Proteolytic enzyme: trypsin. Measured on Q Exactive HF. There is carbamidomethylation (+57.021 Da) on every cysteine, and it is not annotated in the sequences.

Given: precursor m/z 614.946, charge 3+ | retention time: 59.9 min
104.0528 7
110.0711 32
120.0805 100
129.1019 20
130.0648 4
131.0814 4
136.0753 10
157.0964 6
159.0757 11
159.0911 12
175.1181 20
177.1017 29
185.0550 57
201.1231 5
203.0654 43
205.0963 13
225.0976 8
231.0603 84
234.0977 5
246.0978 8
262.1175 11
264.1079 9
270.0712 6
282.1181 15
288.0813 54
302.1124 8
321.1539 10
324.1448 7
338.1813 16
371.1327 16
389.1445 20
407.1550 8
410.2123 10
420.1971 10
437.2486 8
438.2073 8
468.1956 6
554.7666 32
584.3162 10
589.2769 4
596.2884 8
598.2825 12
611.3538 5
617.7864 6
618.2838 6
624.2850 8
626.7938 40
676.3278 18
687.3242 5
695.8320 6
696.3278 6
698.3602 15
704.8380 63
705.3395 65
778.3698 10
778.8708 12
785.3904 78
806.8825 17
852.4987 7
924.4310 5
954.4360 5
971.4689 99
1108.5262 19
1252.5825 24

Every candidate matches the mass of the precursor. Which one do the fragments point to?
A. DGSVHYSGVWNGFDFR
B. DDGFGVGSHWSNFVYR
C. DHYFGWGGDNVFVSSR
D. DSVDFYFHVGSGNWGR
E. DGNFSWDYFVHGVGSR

Answer: B
Matched b and y ions: 2 for A, 18 for B, 2 for C, 4 for D and 3 for E.

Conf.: confident
Matched peaks:
120.0805,Imm-F
971.4689,y7
231.0603,b2
785.3904,y6
705.3395,y12(2+) isotope
704.8380,y12(2+)
288.0813,b3
203.0654,a2
626.7938,y10(2+)
110.0711,Imm-H
554.7666,y8(2+)
177.1017,int GF-CO
1252.5825,y10
129.1019,int GV-CO
175.1181,y1
1108.5262,y8
676.3278,y11(2+)
806.8825,y14(2+)
338.1813,y2
698.3602,y5
282.1181,int GSH
205.0963,int GF
598.2825,y9(2+)
159.0911,Imm-W
778.8708,y13(2+) isotope
262.1175,int NF
778.3698,y13(2+)
321.1539,y2-NH3
584.3162,y4
136.0753,Imm-Y
264.1079,int GSH-H2O
437.2486,y3
225.0976,int SH
324.1448,int HW
696.3278,y12-NH3(2+)
468.1956,int GSHW
618.2838,y10-NH3(2+)
157.0964,int GV
617.7864,y10-H2O(2+)
695.8320,y12-H2O(2+)
270.0712,b3-H2O
954.4360,y7-NH3
589.2769,y9-H2O(2+)